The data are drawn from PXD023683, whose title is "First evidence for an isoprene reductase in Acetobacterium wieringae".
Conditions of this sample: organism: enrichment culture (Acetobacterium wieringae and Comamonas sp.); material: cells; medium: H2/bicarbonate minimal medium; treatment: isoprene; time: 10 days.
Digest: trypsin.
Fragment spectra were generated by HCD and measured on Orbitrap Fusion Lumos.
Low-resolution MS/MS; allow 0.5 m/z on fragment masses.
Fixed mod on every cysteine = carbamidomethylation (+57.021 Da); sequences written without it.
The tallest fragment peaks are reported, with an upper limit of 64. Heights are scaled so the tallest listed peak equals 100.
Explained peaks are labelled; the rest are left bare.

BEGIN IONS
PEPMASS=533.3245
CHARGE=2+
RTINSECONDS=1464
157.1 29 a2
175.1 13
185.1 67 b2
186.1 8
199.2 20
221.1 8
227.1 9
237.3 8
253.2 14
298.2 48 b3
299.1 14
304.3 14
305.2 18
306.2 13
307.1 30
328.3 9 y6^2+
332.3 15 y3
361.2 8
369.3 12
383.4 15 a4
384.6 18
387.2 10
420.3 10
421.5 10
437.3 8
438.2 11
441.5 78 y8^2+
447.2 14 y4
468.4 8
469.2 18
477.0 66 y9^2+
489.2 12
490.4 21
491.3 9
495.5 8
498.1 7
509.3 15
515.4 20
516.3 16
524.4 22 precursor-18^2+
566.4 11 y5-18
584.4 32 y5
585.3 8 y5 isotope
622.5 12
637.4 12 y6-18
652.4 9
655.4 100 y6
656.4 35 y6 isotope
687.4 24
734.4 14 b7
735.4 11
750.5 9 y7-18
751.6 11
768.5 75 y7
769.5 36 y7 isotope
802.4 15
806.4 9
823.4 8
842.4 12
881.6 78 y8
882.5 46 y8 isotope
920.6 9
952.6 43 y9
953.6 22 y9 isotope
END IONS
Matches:
1. IALIAHDGKK (prob. 99%)
Formula: C48H84N14O13 | Mass error: +0.2 ppm | Intensity explained: 63% | Backbone bonds with an ion: 7 of 9 | Precursor neutral mass: 1064.634 Da | Residues the ladder does not order: G8-K10